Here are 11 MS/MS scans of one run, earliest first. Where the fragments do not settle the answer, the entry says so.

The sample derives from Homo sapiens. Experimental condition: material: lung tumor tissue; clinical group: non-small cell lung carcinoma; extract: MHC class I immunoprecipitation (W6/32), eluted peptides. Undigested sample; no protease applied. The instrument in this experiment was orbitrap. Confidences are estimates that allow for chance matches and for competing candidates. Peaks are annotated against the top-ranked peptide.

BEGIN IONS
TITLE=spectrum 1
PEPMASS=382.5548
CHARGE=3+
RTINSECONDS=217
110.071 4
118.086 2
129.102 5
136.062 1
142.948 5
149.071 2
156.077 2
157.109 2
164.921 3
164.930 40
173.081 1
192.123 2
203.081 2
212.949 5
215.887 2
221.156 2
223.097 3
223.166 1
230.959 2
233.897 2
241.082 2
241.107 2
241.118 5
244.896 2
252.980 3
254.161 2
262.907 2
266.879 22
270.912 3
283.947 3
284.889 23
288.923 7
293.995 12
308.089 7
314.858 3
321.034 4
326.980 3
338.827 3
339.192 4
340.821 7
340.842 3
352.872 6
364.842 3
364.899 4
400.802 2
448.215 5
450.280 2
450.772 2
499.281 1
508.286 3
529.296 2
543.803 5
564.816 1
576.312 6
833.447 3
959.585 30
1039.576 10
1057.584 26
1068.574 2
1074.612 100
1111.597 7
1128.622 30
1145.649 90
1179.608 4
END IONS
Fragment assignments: {"157.109": "b2 2+", "221.156": "b3 2+", "448.215": "y4", "576.312": "y5", "833.447": "y7", "1039.576": "b8-NH3", "1145.649": "p"}
Putative peptide: RRKEKSRDA [90%]

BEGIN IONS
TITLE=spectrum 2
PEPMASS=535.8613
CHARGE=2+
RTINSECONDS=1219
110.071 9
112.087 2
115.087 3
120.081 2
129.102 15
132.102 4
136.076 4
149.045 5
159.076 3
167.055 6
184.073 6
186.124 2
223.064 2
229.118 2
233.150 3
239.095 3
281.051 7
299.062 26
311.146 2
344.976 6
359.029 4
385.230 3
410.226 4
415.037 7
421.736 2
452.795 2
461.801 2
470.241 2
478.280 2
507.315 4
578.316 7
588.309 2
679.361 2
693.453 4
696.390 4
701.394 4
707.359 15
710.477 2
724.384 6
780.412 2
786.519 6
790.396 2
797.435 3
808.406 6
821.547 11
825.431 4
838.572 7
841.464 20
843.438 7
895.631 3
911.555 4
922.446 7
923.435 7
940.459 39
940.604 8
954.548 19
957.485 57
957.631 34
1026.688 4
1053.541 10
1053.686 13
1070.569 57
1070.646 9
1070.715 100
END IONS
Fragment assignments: {"112.087": "imm R-NH3", "132.102": "y1", "233.150": "y2", "461.801": "b8-NH3 2+", "693.453": "b6-NH3", "710.477": "b6", "786.519": "y7", "821.547": "b7-NH3", "838.572": "b7", "1070.715": "p"}
Putative peptide: KRVRIGKTL [90%]
From protein: Zinc finger protein 638 (ZNF638, Q14966) | Position in protein: 1854-1862

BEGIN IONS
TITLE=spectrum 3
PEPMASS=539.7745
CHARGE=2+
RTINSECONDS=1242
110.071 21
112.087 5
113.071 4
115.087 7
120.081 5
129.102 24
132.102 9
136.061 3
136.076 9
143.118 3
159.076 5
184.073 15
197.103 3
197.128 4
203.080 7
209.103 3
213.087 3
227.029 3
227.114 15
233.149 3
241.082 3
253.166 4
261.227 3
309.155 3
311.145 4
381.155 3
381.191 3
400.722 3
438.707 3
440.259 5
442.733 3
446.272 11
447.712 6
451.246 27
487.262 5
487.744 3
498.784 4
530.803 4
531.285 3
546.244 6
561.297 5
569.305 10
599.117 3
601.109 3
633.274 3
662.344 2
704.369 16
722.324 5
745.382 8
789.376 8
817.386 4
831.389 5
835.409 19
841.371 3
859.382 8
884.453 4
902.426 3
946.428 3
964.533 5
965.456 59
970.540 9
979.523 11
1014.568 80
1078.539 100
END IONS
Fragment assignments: {"112.087": "imm R-NH3", "132.102": "y1", "227.114": "b2-NH3", "438.707": "b8 2+", "446.272": "y4", "487.744": "y9-NH3 2+", "546.244": "b5", "633.274": "b6", "704.369": "y7", "789.376": "b7", "835.409": "y8", "859.382": "b8-NH3", "1078.539": "p"}
Putative peptide: SRMGNSRSAL [99%]
From protein: Vacuolar protein sorting-associated protein 41 homolog (VPS41, P49754) | Position in protein: 661-670

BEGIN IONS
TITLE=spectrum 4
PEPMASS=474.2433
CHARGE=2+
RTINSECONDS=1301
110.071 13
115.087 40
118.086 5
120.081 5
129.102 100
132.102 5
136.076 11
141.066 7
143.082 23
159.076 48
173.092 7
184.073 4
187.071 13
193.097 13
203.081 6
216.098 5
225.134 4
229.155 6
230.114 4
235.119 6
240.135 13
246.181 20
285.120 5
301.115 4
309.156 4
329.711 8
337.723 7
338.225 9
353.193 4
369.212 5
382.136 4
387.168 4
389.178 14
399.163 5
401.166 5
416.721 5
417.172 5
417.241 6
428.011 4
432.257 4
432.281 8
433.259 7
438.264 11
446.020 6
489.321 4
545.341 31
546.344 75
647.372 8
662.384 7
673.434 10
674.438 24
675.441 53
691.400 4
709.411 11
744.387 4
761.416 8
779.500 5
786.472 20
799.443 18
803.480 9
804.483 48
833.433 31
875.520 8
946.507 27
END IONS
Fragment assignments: {"118.086": "y1", "159.076": "a2", "187.071": "b2", "229.155": "y2-NH3", "246.181": "y2", "301.115": "b3", "432.281": "y4", "647.372": "y6", "744.387": "y7-NH3", "761.416": "y7"}
Putative peptide: DANSQSVKV [90%]
From protein: Meckelin (TMEM67, Q5HYA8) | Position in protein: 499-507

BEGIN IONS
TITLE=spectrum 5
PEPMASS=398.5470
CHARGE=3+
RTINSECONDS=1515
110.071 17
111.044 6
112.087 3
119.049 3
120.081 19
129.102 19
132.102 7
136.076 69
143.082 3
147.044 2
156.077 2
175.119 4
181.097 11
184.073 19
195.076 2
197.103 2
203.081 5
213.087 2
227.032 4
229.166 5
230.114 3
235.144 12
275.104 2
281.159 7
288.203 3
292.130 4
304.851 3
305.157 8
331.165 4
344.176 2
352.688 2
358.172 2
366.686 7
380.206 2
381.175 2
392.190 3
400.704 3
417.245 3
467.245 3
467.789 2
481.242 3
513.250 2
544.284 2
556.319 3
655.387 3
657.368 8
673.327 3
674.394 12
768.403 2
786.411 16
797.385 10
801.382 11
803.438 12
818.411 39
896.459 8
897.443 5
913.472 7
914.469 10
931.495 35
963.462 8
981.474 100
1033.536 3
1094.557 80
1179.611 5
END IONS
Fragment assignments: {"112.087": "imm R-NH3", "132.102": "y1", "136.076": "imm Y", "235.144": "a2", "288.203": "y2", "292.130": "internal-YQ", "417.245": "y3", "556.319": "y4-NH3", "657.368": "y5-NH3", "674.394": "y5", "786.411": "y6-NH3", "803.438": "y6", "914.469": "y7-NH3", "931.495": "y7", "1094.557": "y8"}
Putative peptide: VYQETRERL [99%]
From protein: CD2 antigen cytoplasmic tail-binding protein 2 (CD2BP2, O95400) | Position in protein: 217-225

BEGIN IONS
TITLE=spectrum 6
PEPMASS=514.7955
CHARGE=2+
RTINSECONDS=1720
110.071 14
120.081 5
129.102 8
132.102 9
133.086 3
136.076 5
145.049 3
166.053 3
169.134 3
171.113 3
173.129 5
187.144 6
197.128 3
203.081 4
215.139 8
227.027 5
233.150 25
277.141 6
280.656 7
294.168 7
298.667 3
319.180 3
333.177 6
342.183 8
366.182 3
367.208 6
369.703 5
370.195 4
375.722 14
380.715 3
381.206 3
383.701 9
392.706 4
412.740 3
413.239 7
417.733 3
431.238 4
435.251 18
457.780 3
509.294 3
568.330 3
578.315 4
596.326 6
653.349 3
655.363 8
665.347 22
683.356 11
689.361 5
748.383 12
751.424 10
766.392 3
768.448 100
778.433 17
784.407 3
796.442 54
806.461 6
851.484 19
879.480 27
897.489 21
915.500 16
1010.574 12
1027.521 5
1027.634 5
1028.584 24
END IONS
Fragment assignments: {"110.071": "imm H", "132.102": "y1", "215.139": "y2-H2O", "233.150": "y2", "277.141": "b2-NH3", "294.168": "b2", "298.667": "b5 2+", "333.177": "b6-H2O 2+", "342.183": "b6 2+", "509.294": "b4", "568.330": "a5", "578.315": "b5-H2O", "596.326": "b5", "655.363": "a6", "665.347": "b6-H2O", "683.356": "b6", "768.448": "a7", "778.433": "b7-H2O", "796.442": "b7", "879.480": "b8-H2O", "897.489": "b8", "1028.584": "p"}
Putative peptide: HRSKSSLTL [99%]
From protein: Fibronectin type III domain-containing protein 3B (FNDC3B, Q53EP0) | Position in protein: 389-397

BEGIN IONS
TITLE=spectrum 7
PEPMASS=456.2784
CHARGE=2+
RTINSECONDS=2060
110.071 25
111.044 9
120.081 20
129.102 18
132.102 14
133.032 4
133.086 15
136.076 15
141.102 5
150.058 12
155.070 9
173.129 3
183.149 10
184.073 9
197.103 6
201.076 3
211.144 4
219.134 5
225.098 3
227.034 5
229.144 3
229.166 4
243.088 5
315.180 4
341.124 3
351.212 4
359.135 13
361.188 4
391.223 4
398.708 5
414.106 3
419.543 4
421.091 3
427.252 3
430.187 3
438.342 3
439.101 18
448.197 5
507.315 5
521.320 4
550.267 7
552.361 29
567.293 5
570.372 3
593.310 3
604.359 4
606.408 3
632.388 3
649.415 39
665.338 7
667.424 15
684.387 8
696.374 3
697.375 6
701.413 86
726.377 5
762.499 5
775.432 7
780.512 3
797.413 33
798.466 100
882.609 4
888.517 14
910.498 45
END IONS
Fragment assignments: {"150.058": "y1", "183.149": "a2", "211.144": "b2", "351.212": "y6 2+", "391.223": "y7-NH3 2+", "521.320": "b5", "552.361": "internal-PRGLK", "604.359": "y5", "649.415": "internal-PPRGLK", "684.387": "y6-NH3", "701.413": "y6", "762.499": "b7", "798.466": "y7"}
Putative peptide: IPPRGLKM [60%] or IPPRGKLM [35%]
Two adjacent residues could be the other way round.

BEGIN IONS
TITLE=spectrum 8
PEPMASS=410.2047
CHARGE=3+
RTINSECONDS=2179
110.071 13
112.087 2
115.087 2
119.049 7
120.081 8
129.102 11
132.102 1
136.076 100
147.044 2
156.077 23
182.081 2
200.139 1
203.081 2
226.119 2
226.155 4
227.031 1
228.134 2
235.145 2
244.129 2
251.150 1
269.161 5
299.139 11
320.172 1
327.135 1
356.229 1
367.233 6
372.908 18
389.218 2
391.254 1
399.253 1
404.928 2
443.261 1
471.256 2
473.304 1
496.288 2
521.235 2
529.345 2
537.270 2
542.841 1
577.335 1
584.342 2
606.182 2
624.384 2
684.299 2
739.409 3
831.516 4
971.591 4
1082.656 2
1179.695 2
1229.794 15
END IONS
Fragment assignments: {"110.071": "imm H", "136.076": "imm Y", "156.077": "y1", "200.139": "internal-NI-CO", "228.134": "internal-NI", "244.129": "internal-DK", "251.150": "y2-H2O", "269.161": "y2", "299.139": "a2", "327.135": "b2", "356.229": "internal-KNI", "471.256": "internal-DKNI", "496.288": "y4", "521.235": "internal-YDKN", "537.270": "b8 2+", "624.384": "y5", "739.409": "y6"}
Putative peptide: YYYDKNIIH [99%]

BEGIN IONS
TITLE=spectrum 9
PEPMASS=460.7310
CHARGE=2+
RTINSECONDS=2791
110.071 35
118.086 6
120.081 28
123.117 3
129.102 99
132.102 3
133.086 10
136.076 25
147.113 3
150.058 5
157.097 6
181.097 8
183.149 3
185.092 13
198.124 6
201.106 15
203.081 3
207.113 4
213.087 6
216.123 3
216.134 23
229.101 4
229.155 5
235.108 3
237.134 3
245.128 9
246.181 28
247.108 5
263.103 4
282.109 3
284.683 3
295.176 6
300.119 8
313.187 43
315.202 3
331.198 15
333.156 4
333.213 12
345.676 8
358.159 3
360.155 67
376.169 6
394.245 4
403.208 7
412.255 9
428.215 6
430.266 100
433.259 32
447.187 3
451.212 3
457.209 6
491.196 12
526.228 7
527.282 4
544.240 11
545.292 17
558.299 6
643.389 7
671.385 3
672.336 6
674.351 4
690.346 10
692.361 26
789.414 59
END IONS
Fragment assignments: {"118.086": "y1", "120.081": "imm F", "201.106": "a2", "229.101": "b2", "229.155": "y2-NH3", "246.181": "y2", "282.109": "internal-DPS-H2O", "295.176": "internal-PSK-H2O", "300.119": "internal-DPS", "313.187": "internal-PSK", "315.202": "y3-H2O", "333.213": "y3", "358.159": "b3-H2O", "360.155": "internal-PFD", "376.169": "b3", "412.255": "y4-H2O", "428.215": "internal-DPSK", "430.266": "y4", "447.187": "internal-FDPS", "457.209": "internal-PFDP", "491.196": "b4", "527.282": "y5-H2O", "544.240": "internal-PFDPS", "545.292": "y5", "672.336": "internal-PFDPSK", "674.351": "y6-H2O", "692.361": "y6", "789.414": "y7"}
Putative peptide: MPFDPSKV [99%]
From protein: Filamin-B (FLNB, O75369) | Position in protein: 1129-1136

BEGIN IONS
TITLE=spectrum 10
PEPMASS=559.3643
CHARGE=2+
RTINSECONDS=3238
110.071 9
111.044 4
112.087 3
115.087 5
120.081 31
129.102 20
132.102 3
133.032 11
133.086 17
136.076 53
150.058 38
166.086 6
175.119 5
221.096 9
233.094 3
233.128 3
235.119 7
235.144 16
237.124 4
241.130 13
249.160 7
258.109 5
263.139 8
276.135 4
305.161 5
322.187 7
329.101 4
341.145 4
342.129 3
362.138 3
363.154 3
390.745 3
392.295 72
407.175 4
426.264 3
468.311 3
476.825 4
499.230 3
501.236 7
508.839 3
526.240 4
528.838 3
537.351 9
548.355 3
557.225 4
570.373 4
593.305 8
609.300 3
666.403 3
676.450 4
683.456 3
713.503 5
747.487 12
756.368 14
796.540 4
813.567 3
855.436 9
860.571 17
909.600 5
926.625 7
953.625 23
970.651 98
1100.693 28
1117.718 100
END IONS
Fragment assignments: {"112.087": "imm R-NH3", "120.081": "imm F", "166.086": "y1", "241.130": "b2-NH3", "305.161": "y2-NH3", "322.187": "y2", "468.311": "b8-NH3 2+", "476.825": "b8 2+", "508.839": "y8 2+", "548.355": "y4", "570.373": "b5", "676.450": "y5", "683.456": "b6", "747.487": "y6", "796.540": "b7", "860.571": "y7", "1117.718": "p"}
Putative peptide: TRLAKLLRF [90%]
From protein: Endoplasmin (HSP90B1, P14625) | Position in protein: 504-512

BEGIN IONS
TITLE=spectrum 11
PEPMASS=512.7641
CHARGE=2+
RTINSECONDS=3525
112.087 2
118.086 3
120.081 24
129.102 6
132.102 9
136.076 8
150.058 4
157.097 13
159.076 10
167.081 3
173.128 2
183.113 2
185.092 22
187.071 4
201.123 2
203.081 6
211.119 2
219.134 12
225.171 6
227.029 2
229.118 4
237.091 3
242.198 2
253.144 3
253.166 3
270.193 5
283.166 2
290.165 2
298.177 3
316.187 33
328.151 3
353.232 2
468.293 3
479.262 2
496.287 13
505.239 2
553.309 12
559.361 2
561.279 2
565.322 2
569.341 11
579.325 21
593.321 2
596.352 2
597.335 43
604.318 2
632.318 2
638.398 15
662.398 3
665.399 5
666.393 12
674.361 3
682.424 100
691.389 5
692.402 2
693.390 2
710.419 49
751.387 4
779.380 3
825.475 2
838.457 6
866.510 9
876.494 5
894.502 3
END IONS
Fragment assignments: {"112.087": "imm R-NH3", "118.086": "y1", "120.081": "imm F", "159.076": "a2", "187.071": "b2", "229.118": "y2-NH3", "561.279": "b5", "604.318": "a6", "632.318": "b6", "674.361": "y6-NH3", "691.389": "y6", "751.387": "a7", "779.380": "b7", "838.457": "y7"}
Putative peptide: DAFARAFQV [90%]
From protein: 72 kDa type IV collagenase (MMP2, P08253) | Position in protein: 142-150